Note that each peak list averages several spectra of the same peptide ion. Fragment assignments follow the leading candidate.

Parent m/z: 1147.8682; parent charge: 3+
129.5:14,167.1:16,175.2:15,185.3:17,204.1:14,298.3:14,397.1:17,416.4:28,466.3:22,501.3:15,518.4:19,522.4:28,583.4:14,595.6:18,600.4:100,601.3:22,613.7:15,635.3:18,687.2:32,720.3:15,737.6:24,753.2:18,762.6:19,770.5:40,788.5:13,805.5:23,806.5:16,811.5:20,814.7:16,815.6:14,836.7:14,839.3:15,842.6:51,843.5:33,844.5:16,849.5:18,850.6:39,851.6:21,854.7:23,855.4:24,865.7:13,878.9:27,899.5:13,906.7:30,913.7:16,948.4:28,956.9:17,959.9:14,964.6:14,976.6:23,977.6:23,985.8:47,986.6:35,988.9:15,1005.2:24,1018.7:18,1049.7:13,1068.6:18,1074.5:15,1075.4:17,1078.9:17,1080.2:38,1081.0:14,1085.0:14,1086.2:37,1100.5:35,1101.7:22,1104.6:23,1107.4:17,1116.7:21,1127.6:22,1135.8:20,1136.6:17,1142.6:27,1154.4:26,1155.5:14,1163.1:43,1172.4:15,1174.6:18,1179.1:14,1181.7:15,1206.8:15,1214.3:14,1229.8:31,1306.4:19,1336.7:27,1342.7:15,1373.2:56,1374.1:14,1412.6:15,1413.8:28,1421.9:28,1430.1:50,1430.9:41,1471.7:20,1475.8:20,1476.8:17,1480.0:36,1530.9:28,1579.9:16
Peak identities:
y1	175.2
y4	416.4
y6	600.4
y8	770.5
y9	899.5
y11	1100.5
y12	1229.8
y13	1342.7
y15	1530.9
y27++	1373.2
y29++	1480.0
y31++	1579.9
y32+++	1086.2
b6	583.4
b8	811.5
b19++	956.9
b22++	1107.4
b26++	1336.7
b5-H2O	466.3
y28++ or y14	1430.1
y6 iso1	601.3
y11 iso1	1101.7
Peptide: GEPSIVNNGEHSHAEAGPQTSLENSEGLPSPSGR (firm, 99%)
Order taken from the database: G1-E2, S4-I5, G9-Q19, T20-S21, N24-S25, G27-L28, P29-S30, P31-G33

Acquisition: In terms of species, the sample is from Zea mays. Fragmentation by HCD. Expect fragment mass errors of up to 0.5 m/z.